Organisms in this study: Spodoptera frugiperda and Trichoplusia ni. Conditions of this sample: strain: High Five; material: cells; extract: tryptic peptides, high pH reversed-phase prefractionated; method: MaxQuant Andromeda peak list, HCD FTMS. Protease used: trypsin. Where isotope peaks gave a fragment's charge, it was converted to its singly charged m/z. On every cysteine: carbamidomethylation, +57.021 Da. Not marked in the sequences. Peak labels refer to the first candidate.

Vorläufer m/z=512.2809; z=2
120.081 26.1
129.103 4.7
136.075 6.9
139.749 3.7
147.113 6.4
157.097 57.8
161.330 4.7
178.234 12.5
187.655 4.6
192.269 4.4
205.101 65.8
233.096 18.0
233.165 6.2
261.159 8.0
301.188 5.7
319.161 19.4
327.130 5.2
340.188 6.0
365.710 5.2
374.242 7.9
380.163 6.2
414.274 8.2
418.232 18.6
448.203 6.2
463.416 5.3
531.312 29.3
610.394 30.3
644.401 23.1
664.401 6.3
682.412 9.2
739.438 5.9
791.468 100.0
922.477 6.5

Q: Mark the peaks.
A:
F immonium	120.081
y1-H2O	129.103
y1	147.113
internal-VG	157.097
a2	205.101
b2	233.096
internal-FL-CO	233.165
internal-FL	261.159
y3	319.161
internal-FLL	374.242
b3	380.163
y4	418.232
y5	531.312
y6	644.401
y7	791.468

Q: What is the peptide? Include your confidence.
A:
  TMFLLVGDK: 99%

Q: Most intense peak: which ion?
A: The ion observed at m/z 791.468 is y7. It represents the last 7 residues (FLLVGDK), charge 1+.

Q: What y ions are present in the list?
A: y1, y3, y4, y5, y6 and y7.

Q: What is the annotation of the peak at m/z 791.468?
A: That's y7 at m/z 791.468, in other words the last 7 residues (FLLVGDK), charge 1+.